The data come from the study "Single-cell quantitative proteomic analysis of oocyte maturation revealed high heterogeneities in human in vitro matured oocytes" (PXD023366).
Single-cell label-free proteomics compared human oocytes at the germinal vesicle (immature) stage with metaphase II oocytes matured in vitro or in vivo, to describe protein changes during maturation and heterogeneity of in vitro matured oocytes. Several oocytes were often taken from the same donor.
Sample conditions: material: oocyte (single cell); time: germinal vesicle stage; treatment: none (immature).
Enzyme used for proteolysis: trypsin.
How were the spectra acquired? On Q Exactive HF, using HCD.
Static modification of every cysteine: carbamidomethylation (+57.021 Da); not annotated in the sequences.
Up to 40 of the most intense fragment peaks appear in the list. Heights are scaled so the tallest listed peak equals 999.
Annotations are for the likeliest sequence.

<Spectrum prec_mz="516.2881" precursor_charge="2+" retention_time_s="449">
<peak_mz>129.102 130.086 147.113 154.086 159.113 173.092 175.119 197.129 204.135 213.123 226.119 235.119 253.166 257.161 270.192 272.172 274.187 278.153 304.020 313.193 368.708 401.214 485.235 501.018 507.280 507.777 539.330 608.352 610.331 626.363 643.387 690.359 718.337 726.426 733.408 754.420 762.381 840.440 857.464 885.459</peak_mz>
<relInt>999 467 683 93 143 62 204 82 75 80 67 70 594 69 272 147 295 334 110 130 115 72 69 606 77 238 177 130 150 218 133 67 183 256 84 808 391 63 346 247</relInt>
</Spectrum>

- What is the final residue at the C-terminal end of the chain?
  K = lysine.

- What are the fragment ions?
  147.113 -> y_1 +K | 278.153 -> y_2 +M | 762.381 -> y_7 | 270.192 -> b_2 +IR | 539.330 -> b_5 +PTA | 626.363 -> b_6 +S | 754.420 -> b_7 +Q | 885.459 -> b_8 +M | 129.102 -> y_1-H2O | 130.086 -> y_1-NH3 | 253.166 -> b_2-NH3 | 608.352 -> b_6-H2O | 368.708 -> b_7-H2O²⁺ | 726.426 -> a_7 | 857.464 -> a_8 | 507.280 -> prec-H2O²⁺ | 507.777 -> prec-NH3²⁺ | 173.092 -> int TA | 485.235 -> int PTASQ

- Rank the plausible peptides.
  IRPTASQMK
Confidence in the match: 0.99

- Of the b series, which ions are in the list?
  b2, b5, b6, b7 and b8.

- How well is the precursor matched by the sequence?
  The calculated m/z equals 516.2870; accordingly, the error equals +2.2 ppm.

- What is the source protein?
  NACHT, LRR and PYD domains-containing protein 11 (NLRP11, P59045), residues 609 to 617.